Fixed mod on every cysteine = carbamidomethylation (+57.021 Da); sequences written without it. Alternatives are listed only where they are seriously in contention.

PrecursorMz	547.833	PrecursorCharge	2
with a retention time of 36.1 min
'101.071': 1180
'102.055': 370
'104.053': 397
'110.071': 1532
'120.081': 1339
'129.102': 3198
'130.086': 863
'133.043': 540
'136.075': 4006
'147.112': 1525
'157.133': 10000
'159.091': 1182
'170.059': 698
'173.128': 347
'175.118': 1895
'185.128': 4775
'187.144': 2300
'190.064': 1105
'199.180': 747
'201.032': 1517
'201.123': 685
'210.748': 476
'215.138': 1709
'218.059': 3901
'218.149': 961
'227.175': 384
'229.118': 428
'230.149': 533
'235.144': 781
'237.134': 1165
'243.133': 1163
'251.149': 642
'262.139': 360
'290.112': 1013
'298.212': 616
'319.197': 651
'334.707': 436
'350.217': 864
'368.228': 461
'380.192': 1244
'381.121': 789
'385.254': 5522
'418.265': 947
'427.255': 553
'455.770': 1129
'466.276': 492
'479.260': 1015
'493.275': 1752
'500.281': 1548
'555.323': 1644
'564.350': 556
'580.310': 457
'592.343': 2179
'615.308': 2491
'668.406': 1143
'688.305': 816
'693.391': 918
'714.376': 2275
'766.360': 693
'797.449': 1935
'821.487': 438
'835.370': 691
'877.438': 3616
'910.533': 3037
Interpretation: AILEIHVTKA, 0.99
PTMs: none
Intensity explained: 38%
Measured neutral mass: 1093.651 Da
Order not shown by the fragments: A1-I2, K9-A10
Explained peaks: y2 = 218.149, y3 = 319.197, y4 = 418.265, y5 = 555.323, y6 = 668.406, y6²⁺ = 334.707, y7 = 797.449, y8 = 910.533, y8²⁺ = 455.770, b2 = 185.128, b3 = 298.212, b4 = 427.255, y2-NH3 = 201.123, a2 = 157.133, internal-IHV = 350.217, internal-EIH = 380.192, internal-HVTK = 466.276, internal-EIHV = 479.260, internal-LEIH = 493.275, imm E = 102.055, imm H = 110.071

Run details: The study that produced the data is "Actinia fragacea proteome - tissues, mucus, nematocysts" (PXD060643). The sample under study is from Actinia fragacea. Conditions of this sample: material: nematocysts; extract: SDT buffer protein extract, trypsin digest. Enzymatic digestion was performed using trypsin. The instrument in this experiment was Q Exactive HF.